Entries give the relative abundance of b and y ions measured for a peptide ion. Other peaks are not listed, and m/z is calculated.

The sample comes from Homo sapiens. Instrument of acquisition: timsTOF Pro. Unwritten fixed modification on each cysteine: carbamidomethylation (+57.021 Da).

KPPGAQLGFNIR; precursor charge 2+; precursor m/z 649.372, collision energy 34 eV
[606.336, 100] <y5>;
[719.420, 35] <y6>;
[847.478, 72] <y7>;
[918.516, 75] <y8>;
[975.537, 56] <y9>;
[1072.590, 55] <y10>;
[1169.643, 44] <y11>

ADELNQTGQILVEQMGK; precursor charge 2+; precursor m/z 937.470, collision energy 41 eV
[316.114, 32] <b3>;
[335.175, 24] <y3>;
[429.198, 19] <b4>;
[463.233, 34] <y4>;
[543.241, 20] <b5>;
[592.276, 100] <y5>;
[671.299, 26] <b6>;
[691.344, 42] <y6>;
[772.347, 31] <b7>;
[804.428, 14] <y7>;
[917.512, 19] <y8>;
[957.427, 11] <b9>;
[1045.571, 29] <y9>;
[1070.511, 16] <b10>;
[1102.593, 21] <y10>;
[1183.595, 9] <b11>;
[1203.640, 35] <y11>;
[1282.664, 9] <b12>;
[1331.699, 32] <y12>

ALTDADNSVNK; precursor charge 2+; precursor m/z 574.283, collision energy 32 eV
[360.224, 72] <y3>;
[401.203, 95] <b4>;
[447.256, 48] <y4>;
[561.299, 43] <y5>;
[676.326, 100] <y6>;
[747.363, 51] <y7>;
[862.390, 77] <y8>;
[963.438, 20] <y9>;
[1076.522, 72] <y10>

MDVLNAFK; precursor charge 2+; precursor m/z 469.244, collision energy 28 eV
[294.181, 100] <y2>;
[365.218, 49] <y3>;
[479.261, 79] <y4>;
[592.345, 86] <y5>;
[691.414, 54] <y6>;
[806.441, 42] <y7>

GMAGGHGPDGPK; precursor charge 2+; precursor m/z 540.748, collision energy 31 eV
[301.187, 60] <y3>;
[511.208, 60] <b6>;
[513.267, 80] <y5>;
[568.230, 75] <b7>;
[570.288, 100] <y6>;
[707.347, 47] <y7>;
[764.369, 75] <y8>;
[780.309, 57] <b9>;
[821.390, 77] <y9>;
[892.427, 68] <y10>

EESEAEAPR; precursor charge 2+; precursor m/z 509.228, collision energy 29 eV
[272.172, 83] <y2>;
[343.209, 46] <y3>;
[472.251, 40] <y4>;
[543.289, 65] <y5>;
[672.331, 100] <y6>;
[759.363, 44] <y7>;
[888.406, 48] <y8>

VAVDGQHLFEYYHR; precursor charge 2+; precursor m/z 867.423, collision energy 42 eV
[475.241, 44] <y3>;
[570.288, 75] <b6>;
[638.305, 98] <y4>;
[707.347, 60] <b7>;
[767.347, 34] <y5>;
[820.431, 66] <b8>;
[914.416, 100] <y6>;
[1027.500, 23] <y7>;
[1164.558, 50] <y8>;
[1422.669, 9] <b12>

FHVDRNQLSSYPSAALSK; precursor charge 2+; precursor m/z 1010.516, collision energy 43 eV
[655.331, 48] <b5>;
[923.483, 83] <y9>;
[1010.515, 72] <y10>;
[1010.517, 100] <b8>;
[1365.701, 58] <y13>

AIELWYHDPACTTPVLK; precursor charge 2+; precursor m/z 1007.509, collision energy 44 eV
[456.318, 55] <y4>;
[557.366, 100] <y5>;
[913.457, 36] <b7>;
[1101.561, 44] <y10>;
[1238.620, 44] <y11>;
[1401.683, 12] <y12>